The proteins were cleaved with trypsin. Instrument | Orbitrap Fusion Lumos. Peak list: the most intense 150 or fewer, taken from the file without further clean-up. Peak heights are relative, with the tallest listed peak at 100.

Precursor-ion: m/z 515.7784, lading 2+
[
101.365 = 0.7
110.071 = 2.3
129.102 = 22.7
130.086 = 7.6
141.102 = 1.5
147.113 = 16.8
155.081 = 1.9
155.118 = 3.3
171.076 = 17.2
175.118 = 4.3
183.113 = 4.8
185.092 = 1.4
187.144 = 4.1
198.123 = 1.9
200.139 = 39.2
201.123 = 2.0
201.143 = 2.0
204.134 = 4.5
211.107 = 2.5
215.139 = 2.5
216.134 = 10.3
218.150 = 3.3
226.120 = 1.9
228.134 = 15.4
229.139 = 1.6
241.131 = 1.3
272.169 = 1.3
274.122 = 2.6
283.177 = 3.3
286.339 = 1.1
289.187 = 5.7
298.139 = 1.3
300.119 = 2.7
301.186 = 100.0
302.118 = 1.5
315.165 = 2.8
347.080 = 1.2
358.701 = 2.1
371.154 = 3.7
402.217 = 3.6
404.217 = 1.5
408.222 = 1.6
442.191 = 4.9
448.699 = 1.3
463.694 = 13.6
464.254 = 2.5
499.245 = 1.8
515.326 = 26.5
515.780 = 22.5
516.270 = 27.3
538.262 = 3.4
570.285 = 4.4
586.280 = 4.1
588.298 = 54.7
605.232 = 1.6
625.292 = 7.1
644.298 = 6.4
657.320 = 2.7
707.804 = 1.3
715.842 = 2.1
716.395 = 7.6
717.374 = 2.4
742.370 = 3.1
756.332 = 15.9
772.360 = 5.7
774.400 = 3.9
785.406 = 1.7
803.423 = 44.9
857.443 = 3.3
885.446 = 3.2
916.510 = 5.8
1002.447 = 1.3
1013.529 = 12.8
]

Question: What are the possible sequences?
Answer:
1) NLSKPSDAAK - almost certain

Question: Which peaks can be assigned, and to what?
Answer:
* 588.298 = y6
* 803.423 = y8
* 200.139 = a2
* 129.102 = y1-H2O
* 515.780 = prec++
* 147.113 = y1
* 228.134 = b2
* 216.134 = SK internal
* 716.395 = y7
* 130.086 = y1-NH3
* 916.510 = y9
* 289.187 = y3
* 442.191 = PSDAA internal
* 570.285 = y6-H2O
* 371.154 = PSDA internal
* 402.217 = y8++
* 218.150 = y2
* 742.370 = b7
* 315.165 = b3
* 300.119 = PSD internal
* 211.107 = b2-NH3
* 358.701 = y7++
* 201.123 = y2-NH3
* 201.143 = a2 13C
* 198.123 = SK-H2O internal
* 229.139 = b2 13C
* 404.217 = y4
* 185.092 = PS internal
* 298.139 = b3-NH3

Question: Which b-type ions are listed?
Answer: b2, b3 and b7.